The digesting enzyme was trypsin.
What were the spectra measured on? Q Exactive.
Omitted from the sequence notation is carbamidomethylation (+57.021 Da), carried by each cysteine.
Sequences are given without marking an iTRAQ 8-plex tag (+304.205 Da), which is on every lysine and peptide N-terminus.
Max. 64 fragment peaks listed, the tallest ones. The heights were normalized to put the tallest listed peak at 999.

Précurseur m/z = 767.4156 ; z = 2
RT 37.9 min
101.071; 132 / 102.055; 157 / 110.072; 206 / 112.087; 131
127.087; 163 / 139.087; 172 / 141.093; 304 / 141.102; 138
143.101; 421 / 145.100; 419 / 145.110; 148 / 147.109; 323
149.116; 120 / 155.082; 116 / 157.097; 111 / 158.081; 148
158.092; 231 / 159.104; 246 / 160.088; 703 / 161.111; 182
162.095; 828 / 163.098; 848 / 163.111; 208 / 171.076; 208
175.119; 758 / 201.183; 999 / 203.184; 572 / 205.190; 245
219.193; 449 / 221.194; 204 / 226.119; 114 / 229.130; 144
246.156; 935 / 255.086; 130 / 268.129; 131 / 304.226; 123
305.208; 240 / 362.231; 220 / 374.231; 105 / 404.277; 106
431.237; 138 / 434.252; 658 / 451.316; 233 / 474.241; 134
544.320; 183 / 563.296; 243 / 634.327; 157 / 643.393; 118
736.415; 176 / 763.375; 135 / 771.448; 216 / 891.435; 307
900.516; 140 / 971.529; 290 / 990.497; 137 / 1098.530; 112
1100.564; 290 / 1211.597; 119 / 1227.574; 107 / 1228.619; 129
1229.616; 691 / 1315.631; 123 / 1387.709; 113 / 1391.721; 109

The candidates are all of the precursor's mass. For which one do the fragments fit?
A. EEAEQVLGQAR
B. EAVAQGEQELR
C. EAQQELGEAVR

A, sequence EEAEQVLGQAR. Looking at matched b and y ions, we get 14 for A, 3 for B and 3 for C.

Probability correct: 0.90
Fragment ions:
101.071  Q immonium
102.055  E immonium
112.087  R-NH3 immonium
158.092  y1-NH3
175.119  y1
229.130  y2-NH3
246.156  y2
431.237  y4
434.252  b1
544.320  y5
563.296  b2
634.327  b3
643.393  y6
763.375  b4
771.448  y7
891.435  b5
971.529  y9
990.497  b6
1100.564  y10